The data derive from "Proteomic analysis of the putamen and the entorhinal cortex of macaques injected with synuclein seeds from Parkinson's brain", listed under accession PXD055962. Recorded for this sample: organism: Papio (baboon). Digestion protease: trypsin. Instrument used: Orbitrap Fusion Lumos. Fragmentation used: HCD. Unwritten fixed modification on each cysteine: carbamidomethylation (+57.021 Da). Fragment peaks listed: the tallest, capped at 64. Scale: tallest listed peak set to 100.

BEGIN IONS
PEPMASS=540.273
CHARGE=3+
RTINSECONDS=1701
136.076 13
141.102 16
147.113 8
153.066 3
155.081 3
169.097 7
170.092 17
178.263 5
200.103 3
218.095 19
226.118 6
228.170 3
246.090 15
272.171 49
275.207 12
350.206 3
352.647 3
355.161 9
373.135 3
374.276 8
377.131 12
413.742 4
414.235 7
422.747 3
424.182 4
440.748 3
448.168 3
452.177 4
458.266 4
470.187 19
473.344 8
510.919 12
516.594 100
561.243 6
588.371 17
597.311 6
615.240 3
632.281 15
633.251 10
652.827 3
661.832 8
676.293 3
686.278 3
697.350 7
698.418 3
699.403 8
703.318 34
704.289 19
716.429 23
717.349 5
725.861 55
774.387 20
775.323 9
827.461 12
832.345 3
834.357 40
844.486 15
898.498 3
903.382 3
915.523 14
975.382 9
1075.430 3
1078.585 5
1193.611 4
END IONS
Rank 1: APGAEDYAQQDVVKK
ID confidence: very strong
Runners-up: none close
Calculated monoisotopic mass: 1617.7999 Da; Share of listed intensity explained: 65%; Bonds covered: 14 of 14; Neutral mass: 1617.797 Da; Stretches of unproven order: none
Identified fragments: 516.594 [y14+++] | 725.861 [y13++] | 716.429 [y6+] | 774.387 [y14++] | 704.289 [b7+] | 470.187 [internal PGAED] | 588.371 [y5+] | 141.102 [a2+] | 844.486 [y7+] | 915.523 [y8+] | 136.076 [immonium Y] | 275.207 [y2+] | 827.461 [y7-NH3+] | 633.251 [internal PGAEDY] | 775.323 [b8+] | 355.161 [internal PGAE] | 699.403 [y6-NH3+] | 147.113 [y1+] | 374.276 [y3+] | 661.832 [y11++] | 473.344 [y4+] | 697.350 [y12++] | 169.097 [b2+] | 414.235 [y7-NH3++] | 597.311 [y10++] | 226.118 [b3+] | 1078.585 [y9+] | 717.349 [y13-NH3++] | 1193.611 [y10+] | 413.742 [y7-H2O++] | 458.266 [y8++] | 228.170 [internal VK] | 350.206 [y6-NH3++] | 903.382 [b9+] | 652.827 [y11-H2O++] | 373.135 [internal GAED] | 676.293 [a7+] | 686.278 [b7-H2O+] | 698.418 [y6-H2O+] | 422.747 [y7++] | 898.498 [y8-NH3+] | 200.103 [internal AQ] | 155.081 [internal PG]